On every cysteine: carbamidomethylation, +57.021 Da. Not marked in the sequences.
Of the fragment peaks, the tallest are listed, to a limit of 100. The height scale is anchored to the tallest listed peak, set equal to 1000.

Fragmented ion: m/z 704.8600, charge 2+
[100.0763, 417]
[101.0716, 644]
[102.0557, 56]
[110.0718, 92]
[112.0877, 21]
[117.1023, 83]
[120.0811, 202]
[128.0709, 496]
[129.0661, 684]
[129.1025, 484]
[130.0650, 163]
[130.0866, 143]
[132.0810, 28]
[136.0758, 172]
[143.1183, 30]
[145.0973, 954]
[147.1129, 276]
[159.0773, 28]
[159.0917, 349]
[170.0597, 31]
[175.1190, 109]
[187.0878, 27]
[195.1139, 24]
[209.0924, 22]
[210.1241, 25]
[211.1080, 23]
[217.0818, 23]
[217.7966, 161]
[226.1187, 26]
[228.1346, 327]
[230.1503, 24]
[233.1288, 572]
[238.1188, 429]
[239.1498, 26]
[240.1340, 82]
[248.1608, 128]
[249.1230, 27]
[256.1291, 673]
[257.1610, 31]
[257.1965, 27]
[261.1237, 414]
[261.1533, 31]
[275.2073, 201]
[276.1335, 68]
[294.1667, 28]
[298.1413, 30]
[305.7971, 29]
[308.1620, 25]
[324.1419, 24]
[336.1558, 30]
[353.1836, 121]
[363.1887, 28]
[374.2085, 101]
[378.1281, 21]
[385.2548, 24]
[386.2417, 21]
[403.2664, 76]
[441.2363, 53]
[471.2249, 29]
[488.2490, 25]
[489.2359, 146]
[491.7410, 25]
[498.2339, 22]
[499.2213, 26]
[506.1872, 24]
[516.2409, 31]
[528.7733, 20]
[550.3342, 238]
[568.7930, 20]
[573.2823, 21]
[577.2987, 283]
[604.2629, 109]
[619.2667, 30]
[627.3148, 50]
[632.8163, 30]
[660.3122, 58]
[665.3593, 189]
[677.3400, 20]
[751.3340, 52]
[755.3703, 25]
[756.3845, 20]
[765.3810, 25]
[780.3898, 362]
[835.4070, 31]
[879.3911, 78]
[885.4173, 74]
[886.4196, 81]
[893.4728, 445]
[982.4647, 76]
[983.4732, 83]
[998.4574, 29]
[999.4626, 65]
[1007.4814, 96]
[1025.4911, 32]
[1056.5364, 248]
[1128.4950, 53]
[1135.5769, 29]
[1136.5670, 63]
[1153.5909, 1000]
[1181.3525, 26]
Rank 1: [Formyl]-VQPYLDDFQKK
Confidence: 85%
Mods: formylation on the N-terminus
Formula: C65H97N15O20
Calculated mass: 1407.7034 Da
Backbone bonds with an ion: 10 of 10
Protein's organism: Homo sapiens
Measured neutral mass: 1407.705 Da
Order not fixed by the main ion series: none
Peaks accounted for: {"a1": 100.0763, "Imm-Q": 101.0716, "Imm-F": 120.0811, "b1": 128.0709, "y1-H2O": 129.1025, "y1-NH3": 130.0866, "Imm-Y": 136.0758, "y1": 147.1129, "internal QP": 226.1187, "a2": 228.1346, "internal PY-CO": 233.1288, "b2-H2O": 238.1188, "b2": 256.1291, "internal QK": 257.1610, "y2-H2O": 257.1965, "internal PY": 261.1237, "y2": 275.2073, "internal FQ": 276.1335, "b3-NH3": 336.1558, "b3": 353.1836, "internal PYL": 374.2085, "internal DDF": 378.1281, "y3-H2O": 385.2548, "y3-NH3": 386.2417, "y3": 403.2664, "a4": 488.2490, "internal PYLD": 489.2359, "b4-H2O": 498.2339, "b4-NH3": 499.2213, "internal DDFQ": 506.1872, "b4": 516.2409, "y8^2": 528.7733, "y4": 550.3342, "y9^2": 577.2987, "internal PYLDD": 604.2629, "y10-NH3^2": 632.8163, "y5": 665.3593, "internal PYLDDF": 751.3340, "y6": 780.3898, "y7": 893.4728, "y8": 1056.5364, "y9-H2O": 1135.5769, "y9-NH3": 1136.5670, "y9": 1153.5909}

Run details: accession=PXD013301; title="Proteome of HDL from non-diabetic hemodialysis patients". Derived from Homo sapiens. The study characterises the protein composition of HDL particles isolated from plasma of non-diabetic hemodialysis patients and compares it with HDL from healthy potential kidney donors. Label-free quantification identifies HDL proteins that are more or less abundant in hemodialysis patients. Sample details: material: HDL from plasma; clinical group: hemodialysis, non-diabetic. Digest: trypsin. What were the spectra measured on? Q Exactive.